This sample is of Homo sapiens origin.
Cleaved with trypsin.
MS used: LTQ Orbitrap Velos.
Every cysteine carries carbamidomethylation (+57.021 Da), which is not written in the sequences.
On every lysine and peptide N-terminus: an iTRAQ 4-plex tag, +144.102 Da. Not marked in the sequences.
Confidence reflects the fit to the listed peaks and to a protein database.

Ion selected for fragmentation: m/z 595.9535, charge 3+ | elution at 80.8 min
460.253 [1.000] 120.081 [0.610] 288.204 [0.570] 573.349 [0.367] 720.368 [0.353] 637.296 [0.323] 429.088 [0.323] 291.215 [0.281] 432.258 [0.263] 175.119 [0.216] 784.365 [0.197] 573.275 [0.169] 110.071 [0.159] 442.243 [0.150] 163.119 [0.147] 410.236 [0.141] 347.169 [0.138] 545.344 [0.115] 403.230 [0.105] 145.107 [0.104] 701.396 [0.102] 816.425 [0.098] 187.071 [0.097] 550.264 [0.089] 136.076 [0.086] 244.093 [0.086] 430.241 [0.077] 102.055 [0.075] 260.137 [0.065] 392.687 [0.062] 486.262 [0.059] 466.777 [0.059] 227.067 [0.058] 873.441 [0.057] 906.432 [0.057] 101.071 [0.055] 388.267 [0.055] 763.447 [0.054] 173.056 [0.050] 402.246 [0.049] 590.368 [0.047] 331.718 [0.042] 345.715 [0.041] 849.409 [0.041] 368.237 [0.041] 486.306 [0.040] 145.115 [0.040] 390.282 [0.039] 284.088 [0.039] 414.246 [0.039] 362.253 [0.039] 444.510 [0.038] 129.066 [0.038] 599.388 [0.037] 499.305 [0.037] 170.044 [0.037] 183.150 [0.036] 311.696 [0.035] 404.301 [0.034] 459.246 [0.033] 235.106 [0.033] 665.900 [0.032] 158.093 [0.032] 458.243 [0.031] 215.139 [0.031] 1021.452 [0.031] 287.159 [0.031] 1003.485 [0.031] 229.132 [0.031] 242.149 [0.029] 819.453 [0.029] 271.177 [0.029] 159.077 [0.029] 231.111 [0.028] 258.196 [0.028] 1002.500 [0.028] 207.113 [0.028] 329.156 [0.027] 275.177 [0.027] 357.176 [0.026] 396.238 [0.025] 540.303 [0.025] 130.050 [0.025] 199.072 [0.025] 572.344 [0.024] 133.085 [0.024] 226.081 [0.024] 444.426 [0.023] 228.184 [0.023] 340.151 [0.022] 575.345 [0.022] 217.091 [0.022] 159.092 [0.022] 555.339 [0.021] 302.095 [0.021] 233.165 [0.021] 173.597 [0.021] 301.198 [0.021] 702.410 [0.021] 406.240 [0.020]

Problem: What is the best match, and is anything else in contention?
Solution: DSLLQDGEFSM(ox)DLR 0.99

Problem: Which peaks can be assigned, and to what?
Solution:
- 460.253: b3
- 120.081: imm(F)
- 288.204: y2
- 720.368: y6-CH4SO
- 637.296: y5
- 432.258: a3
- 175.119: y1
- 784.365: y6
- 442.243: b3-H2O
- 347.169: b2
- 403.230: y3
- 701.396: b5
- 816.425: b6
- 187.071: internal GE
- 550.264: y4
- 244.093: internal QD
- 102.055: imm(E)
- 260.137: b1
- 392.687: y6 2+
- 873.441: b7
- 906.432: y8-CH4SO
- 101.071: imm(Q)
- 173.056: internal DG
- 849.409: y7-CH4SO
- 235.106: internal FS
- 158.093: y1-NH3
- 242.149: internal LQ
- 271.177: y2-NH3
- 159.077: internal GE-CO
- 207.113: internal FS-CO
- 329.156: b2-H2O
- 357.176: internal LQD

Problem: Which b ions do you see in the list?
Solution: b1, b2, b3, b5, b6 and b7.

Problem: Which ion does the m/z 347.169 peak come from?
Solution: The peak at m/z 347.169 comes from b2, that is, the first 2 residues (DS), charge 1+.